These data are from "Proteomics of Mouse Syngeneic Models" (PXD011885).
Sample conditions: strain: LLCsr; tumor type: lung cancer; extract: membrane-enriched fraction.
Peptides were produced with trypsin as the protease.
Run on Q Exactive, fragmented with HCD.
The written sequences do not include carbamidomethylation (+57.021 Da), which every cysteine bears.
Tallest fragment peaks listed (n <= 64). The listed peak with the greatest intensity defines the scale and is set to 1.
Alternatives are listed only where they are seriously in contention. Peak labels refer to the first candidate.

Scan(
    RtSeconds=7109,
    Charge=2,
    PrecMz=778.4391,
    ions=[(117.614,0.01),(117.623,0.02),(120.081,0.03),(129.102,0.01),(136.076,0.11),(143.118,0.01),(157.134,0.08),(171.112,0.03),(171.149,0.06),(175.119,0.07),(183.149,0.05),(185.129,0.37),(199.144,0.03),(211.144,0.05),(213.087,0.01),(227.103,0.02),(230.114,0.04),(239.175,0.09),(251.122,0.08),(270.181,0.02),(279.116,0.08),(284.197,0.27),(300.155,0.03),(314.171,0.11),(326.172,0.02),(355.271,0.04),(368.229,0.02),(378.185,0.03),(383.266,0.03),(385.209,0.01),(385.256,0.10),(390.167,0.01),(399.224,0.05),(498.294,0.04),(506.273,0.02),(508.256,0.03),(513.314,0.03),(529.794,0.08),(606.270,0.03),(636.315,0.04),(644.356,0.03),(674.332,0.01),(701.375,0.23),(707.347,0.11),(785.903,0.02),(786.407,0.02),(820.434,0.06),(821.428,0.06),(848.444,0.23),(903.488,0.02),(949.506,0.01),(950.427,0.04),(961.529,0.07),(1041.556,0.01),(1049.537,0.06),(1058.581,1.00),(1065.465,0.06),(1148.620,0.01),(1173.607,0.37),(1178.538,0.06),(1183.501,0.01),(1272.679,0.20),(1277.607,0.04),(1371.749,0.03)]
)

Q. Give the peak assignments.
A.
* 175.12 = y1 +R
* 385.26 = y3 +PI
* 513.31 = y4 +Q
* 644.36 = y5 +M
* 701.38 = y6 +G
* 848.44 = y7 +F
* 961.53 = y8 +L
* 1058.58 = y9 +P
* 529.79 = y9(2+)
* 1173.61 = y10 +D
* 1272.68 = y11 +V
* 1371.75 = y12 +V
* 185.13 = b2 +LA
* 284.20 = b3 +V
* 383.27 = b4 +V
* 498.29 = b5 +D
* 368.23 = y3-17
* 1041.56 = y9-17
* 157.13 = a2
* 355.27 = a4
* 143.12 = int AV-28
* 171.11 = int AV
* 171.15 = int VV-28
* 183.15 = int PL-28
* 199.14 = int VV
* 211.14 = int PL
* 213.09 = int DP
* 270.18 = int AVV
* 314.17 = int VVD
* 326.17 = int DPL
* 385.21 = int AVVD
* 674.33 = int PLFGMQ
* 120.08 = Imm-F

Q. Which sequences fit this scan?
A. LAVVDPLFGMQPIR
How sure: 0.99
Likely interfering peptide: MFVLDEADEMLSR (2+), giving b2 279.12, b3 378.19, y4 506.27, y8 950.43, y10 1178.54, y11 1277.61